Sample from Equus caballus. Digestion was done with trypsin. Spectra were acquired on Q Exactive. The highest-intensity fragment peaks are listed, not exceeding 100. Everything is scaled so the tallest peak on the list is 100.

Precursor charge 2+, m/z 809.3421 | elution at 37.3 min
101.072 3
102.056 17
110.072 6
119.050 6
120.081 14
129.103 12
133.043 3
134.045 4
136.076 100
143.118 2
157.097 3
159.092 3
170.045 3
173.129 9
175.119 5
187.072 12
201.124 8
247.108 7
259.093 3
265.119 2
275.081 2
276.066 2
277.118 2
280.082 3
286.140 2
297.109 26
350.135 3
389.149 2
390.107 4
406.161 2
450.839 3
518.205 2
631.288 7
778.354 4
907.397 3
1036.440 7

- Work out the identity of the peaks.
  y1 at 134.045; y2 at 297.109; b4 at 518.205; b5 at 631.288; b6 at 778.354; b7 at 907.397; b8 at 1036.440; internal-VG-CO at 129.103; internal-VG at 157.097; internal-GE at 187.072; internal-EE at 259.093; internal-NC[Carbamidomethyl] at 275.081; internal-C[Carbamidomethyl]D at 276.066; internal-FE at 277.118; internal-EVG at 286.140; internal-GEY at 350.135; internal-C[Carbamidomethyl]DL at 389.149; internal-NC[Carbamidomethyl]D at 390.107; internal-FEE at 406.161; imm. E at 102.056; imm. F at 120.081; imm. C(cam) at 133.043; imm. Y at 136.076

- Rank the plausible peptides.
  KNC[Carbamidomethyl]DLFEEVGEYD
How sure: very high
Alternative assignments: none found

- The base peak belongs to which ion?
  The ion imm. Y gives the peak at m/z 136.076; it corresponds to the immonium ion of tyrosine.